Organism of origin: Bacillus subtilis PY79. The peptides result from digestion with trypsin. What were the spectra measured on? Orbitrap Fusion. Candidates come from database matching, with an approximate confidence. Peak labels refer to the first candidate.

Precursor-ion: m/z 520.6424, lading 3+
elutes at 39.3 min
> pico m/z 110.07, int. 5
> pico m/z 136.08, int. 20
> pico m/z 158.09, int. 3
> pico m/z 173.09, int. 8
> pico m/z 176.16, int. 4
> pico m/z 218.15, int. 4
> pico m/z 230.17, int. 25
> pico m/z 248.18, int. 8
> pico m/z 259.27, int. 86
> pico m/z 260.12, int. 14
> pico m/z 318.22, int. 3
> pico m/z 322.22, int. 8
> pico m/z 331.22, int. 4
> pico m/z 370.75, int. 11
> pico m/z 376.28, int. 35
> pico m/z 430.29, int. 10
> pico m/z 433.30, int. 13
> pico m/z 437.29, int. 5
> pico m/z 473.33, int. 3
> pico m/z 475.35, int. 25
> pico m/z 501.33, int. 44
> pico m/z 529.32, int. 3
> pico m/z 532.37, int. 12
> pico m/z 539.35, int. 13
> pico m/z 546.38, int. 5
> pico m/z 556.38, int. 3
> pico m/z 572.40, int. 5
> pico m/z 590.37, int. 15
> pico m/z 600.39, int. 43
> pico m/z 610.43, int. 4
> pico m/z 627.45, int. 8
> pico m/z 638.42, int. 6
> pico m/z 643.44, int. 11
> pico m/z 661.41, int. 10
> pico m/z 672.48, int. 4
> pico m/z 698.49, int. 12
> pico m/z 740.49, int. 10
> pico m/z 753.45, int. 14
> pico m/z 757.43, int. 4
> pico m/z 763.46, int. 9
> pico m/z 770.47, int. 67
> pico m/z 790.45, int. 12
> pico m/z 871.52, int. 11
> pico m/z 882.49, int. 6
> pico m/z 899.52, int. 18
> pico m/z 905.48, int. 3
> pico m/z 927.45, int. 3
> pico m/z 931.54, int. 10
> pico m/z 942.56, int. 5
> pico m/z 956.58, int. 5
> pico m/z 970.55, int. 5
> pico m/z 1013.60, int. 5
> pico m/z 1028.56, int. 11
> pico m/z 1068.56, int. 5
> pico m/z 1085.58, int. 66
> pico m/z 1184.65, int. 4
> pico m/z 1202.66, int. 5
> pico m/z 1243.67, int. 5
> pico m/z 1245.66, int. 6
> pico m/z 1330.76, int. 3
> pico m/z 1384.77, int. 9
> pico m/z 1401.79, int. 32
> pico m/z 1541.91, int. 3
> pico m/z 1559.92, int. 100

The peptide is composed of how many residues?
Number of residues: 10.

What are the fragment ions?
{"1559.92": "parent+", "770.47": "b5+", "1085.58": "b8+", "376.28": "y1+", "475.35": "y2+", "230.17": "whole tag", "899.52": "b6+", "590.37": "y3+", "753.45": "b5-NH3+", "539.35": "b3-NH3+", "790.45": "y5+", "871.52": "a6+", "661.41": "y4+", "882.49": "b6-NH3+", "638.42": "b4-NH3+", "1068.56": "b8-NH3+", "970.55": "b7+", "942.56": "a7+", "1184.65": "b9+", "556.38": "b3+", "905.48": "y6+"}

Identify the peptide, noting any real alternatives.
[TMT6plex]-RLGVDEADVK[TMT6plex]
Posterior probability: 0.99